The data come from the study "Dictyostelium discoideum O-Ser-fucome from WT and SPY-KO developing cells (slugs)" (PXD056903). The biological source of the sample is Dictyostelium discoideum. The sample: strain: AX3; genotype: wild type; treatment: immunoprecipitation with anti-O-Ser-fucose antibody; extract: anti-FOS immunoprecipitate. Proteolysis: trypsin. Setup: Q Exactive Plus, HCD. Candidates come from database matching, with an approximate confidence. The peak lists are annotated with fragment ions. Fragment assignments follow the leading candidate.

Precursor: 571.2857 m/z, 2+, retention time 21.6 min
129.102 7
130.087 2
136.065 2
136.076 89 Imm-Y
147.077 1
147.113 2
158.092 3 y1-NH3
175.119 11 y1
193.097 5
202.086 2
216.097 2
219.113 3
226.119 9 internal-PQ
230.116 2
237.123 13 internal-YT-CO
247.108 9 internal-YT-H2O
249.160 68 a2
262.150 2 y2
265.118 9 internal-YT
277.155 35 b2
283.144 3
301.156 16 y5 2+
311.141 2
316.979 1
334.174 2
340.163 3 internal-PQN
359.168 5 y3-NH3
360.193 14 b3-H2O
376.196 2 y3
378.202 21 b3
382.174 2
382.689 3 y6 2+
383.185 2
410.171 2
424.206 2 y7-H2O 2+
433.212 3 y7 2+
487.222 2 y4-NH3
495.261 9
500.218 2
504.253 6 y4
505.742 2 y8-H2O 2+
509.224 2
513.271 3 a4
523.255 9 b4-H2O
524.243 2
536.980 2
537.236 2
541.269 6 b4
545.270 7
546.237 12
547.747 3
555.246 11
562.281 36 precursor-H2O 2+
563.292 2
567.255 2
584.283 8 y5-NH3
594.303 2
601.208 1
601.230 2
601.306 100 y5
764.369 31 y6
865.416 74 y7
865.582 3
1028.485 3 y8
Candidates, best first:
- LYTYPQNSR (99%)
Calculated mass: 1140.5564 Da
Share of listed intensity explained: 85%
Bonds covered: 8 of 8
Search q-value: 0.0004
Protein's organism: Dictyostelium discoideum
Stretches of unproven order: none